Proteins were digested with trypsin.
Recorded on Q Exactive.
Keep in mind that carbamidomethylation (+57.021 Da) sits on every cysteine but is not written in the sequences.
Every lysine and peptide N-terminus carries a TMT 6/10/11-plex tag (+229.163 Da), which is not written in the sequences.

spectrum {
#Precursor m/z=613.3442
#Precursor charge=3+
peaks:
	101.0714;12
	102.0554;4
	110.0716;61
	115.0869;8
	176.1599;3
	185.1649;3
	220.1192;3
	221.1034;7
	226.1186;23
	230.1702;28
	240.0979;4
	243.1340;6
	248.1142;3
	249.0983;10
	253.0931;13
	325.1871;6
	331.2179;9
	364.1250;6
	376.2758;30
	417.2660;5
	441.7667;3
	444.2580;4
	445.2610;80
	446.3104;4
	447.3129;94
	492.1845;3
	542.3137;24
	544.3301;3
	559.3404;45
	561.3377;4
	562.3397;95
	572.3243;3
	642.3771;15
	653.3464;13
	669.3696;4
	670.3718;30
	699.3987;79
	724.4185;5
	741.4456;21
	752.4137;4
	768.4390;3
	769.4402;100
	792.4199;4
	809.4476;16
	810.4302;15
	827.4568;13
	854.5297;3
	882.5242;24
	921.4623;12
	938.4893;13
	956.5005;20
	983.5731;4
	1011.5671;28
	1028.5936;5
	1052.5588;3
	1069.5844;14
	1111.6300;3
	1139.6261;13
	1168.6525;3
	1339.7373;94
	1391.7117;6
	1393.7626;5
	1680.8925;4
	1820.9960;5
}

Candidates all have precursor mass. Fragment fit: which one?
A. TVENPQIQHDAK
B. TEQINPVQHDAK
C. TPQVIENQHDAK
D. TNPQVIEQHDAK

The answer is D. Ion matches (b and y): 9 for A, 9 for B, 9 for C and 18 for D.

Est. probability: 99%
Fragment ions: immonium Q (101.0714), immonium E (102.0554), immonium H (110.0716), internal-PQ (226.1186), whole tag (230.1702), internal-IE (243.1340), internal-HD (253.0931), internal-PQV (325.1871), b1 (331.2179), y1 (376.2758), a2 (417.2660), b2 (445.2610), y2 (447.3129), b3 (542.3137), y3-H2O (544.3301), y3 (562.3397), a4 (642.3771), b4-NH3 (653.3464), b4 (670.3718), y4 (699.3987), a5 (741.4456), b5-NH3 (752.4137), b5 (769.4402), y5-H2O (809.4476), y5-NH3 (810.4302), y5 (827.4568), a6 (854.5297), b6 (882.5242), y6-H2O (938.4893), y6 (956.5005), a7 (983.5731), b7 (1011.5671), y7-NH3 (1052.5588), y7 (1069.5844), a8 (1111.6300), b8 (1139.6261), y8 (1168.6525), b10 (1391.7117), y10 (1393.7626)